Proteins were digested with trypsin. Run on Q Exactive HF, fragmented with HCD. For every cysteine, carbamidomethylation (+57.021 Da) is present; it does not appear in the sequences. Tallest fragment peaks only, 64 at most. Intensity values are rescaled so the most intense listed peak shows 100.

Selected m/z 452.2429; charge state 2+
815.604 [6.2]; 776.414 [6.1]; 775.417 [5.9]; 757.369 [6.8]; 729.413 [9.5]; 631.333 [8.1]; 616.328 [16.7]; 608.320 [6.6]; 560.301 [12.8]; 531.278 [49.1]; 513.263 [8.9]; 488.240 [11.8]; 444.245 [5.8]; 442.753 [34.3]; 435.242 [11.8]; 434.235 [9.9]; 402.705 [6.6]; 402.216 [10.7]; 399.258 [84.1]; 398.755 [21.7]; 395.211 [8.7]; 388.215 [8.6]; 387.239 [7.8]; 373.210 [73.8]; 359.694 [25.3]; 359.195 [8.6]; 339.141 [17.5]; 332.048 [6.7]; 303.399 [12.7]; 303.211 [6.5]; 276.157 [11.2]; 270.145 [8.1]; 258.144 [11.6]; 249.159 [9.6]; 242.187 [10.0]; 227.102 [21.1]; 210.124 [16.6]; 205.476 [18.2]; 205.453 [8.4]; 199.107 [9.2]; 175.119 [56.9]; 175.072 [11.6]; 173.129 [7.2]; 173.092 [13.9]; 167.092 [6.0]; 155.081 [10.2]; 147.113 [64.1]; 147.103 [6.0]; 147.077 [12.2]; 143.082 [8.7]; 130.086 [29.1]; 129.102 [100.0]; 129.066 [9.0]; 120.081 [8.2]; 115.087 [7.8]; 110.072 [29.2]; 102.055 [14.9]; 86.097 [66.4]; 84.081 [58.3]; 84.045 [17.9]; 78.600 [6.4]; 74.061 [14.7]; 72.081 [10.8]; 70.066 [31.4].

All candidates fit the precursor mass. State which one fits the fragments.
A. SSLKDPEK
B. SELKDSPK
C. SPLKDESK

A; SSLKDPEK. In terms of matched b and y ions, the counts are 9 for A, 2 for B and 2 for C.

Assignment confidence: almost certain, 99%
Assigned peaks:
- immonium P, 70.066
- immonium E-H2O, 84.045
- immonium K-NH3, 84.081
- immonium L/I, 86.097
- immonium E, 102.055
- y1-H2O, 129.102
- y1-NH3, 130.086
- a2, 147.077
- y1, 147.113
- b2, 175.072
- y2-H2O, 258.144
- b3-H2O, 270.145
- y2, 276.157
- y3, 373.210
- internal SLKD, 444.245
- y4, 488.240
- b5-H2O, 513.263
- b5, 531.278
- y5, 616.328
- y6, 729.413
- b7, 757.369